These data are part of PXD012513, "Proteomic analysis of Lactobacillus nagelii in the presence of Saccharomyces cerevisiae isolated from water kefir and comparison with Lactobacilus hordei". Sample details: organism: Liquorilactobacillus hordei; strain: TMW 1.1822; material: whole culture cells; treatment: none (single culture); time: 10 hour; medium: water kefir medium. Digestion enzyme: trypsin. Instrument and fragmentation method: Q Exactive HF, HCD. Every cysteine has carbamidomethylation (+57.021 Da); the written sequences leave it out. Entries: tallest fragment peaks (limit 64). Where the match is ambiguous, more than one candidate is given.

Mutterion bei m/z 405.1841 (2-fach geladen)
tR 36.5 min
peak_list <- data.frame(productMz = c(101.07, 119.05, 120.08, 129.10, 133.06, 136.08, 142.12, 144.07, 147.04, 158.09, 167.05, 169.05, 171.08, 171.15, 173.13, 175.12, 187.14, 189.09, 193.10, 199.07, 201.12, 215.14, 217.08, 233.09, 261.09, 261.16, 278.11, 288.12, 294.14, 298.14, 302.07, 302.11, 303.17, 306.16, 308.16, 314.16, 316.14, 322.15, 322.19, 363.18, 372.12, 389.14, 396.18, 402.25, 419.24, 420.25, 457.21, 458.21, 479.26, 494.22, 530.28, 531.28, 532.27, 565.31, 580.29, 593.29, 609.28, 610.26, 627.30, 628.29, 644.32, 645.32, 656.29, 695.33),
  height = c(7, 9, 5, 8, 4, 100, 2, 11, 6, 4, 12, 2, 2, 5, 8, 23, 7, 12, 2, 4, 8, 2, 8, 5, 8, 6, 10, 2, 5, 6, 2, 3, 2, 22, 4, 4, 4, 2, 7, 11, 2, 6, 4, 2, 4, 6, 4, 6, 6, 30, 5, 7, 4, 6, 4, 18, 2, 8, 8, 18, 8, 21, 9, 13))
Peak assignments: {"175.12": "y1", "363.18": "y3", "494.22": "y4", "593.29": "y5", "217.08": "b2", "316.14": "b3", "158.09": "y1-NH3", "199.07": "b2-H2O", "298.14": "b3-H2O", "189.09": "a2", "396.18": "prec-H2O 2+"}
Peptide call: DTVMMGR
Conf.: 98%
PTMs: none; Formula: C31H56N10O11S2; Mass error: -4.3 ppm; Share of listed intensity explained: 22%; Cleavages seen: 4 of 6; Observed mass: 808.354 Da; Order not shown by the fragments: D1-T2, M5-G6